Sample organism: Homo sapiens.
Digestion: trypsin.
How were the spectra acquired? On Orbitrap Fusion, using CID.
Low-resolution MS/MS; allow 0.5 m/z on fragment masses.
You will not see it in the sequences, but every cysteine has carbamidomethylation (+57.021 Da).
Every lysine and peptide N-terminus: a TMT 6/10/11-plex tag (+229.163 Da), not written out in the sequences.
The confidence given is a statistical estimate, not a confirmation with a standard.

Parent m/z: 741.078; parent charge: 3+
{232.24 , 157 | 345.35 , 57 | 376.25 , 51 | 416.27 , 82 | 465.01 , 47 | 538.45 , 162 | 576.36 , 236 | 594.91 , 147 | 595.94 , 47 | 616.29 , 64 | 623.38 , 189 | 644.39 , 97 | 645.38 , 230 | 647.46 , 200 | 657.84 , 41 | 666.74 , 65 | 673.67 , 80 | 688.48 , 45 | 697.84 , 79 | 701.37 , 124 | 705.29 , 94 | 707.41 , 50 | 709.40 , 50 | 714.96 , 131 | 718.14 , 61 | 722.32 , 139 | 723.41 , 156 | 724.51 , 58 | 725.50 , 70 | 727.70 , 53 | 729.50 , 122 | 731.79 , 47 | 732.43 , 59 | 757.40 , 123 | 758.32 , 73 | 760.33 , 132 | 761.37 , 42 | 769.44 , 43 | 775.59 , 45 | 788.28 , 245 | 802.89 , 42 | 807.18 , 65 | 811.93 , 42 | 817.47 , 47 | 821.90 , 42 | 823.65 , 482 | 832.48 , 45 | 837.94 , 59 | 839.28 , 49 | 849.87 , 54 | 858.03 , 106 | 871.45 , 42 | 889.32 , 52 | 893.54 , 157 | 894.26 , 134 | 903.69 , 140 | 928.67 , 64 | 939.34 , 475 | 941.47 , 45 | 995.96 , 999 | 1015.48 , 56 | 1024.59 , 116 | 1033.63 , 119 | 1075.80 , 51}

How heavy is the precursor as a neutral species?
In daltons, 2220.212, from (m/z − 1.00728) × 3.

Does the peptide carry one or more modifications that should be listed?
The answer is no.

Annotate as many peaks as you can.
995.96 is b18++; 823.65 is b15++; 939.34 is b17++; 788.28 is b14++; 576.36 is y5+; 647.46 is y6+ or y12++; 623.38 is b11++; 538.45 is b9++; 232.24 is y2+; 594.91 is b10++; 903.69 is b16++; 760.33 is y7+; 757.40 is b5+; 729.50 is a5+; 1033.63 is y10+; 644.39 is b4+; 416.27 is y4+; 758.32 is b5+ iso1; 928.67 is b8+; 345.35 is y3+; 1075.80 is b9+; 761.37 is y7+ iso1

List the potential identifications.
SITIIGGGFLGSELACALGR (very strong, 99%)

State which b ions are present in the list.
b4, b5, b8, b9, b10, b11, b14, b15, b16, b17 and b18.